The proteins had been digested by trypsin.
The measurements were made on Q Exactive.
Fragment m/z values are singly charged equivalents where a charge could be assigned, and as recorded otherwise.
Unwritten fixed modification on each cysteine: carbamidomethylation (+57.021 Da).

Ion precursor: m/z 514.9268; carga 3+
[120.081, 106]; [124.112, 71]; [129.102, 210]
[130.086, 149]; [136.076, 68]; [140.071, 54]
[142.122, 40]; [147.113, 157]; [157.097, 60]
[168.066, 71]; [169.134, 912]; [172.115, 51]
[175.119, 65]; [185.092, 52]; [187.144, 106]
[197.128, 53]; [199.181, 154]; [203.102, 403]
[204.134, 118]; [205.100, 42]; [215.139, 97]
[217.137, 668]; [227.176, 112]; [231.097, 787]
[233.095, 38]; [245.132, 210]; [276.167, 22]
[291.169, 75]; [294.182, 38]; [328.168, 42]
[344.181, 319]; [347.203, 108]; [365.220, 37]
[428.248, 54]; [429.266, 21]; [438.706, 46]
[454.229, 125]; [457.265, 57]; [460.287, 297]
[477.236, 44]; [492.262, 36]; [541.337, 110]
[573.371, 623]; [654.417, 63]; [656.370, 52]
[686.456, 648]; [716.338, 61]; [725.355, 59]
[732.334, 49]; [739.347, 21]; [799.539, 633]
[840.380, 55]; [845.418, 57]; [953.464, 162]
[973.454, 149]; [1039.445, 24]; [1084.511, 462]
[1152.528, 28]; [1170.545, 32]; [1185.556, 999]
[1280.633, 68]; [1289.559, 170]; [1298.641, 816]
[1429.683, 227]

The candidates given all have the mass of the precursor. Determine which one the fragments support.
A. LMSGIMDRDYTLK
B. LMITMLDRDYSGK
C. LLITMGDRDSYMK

Best fit: B
Ion types: b and y; matched: 4 for A, 13 for B and 3 for C.

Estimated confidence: 99%
Peak annotations: y1 = 147.113, y2 = 204.134, y3 = 291.169, y4 = 454.229, y6 = 725.355, y7 = 840.380, y8 = 953.464, y8++ = 477.236, y9 = 1084.511, y10 = 1185.556, y11 = 1298.641, y12 = 1429.683, b2 = 245.132, y1-H2O = 129.102, y1-NH3 = 130.086, y11-H2O = 1280.633, a2 = 217.137, imm. Y = 136.076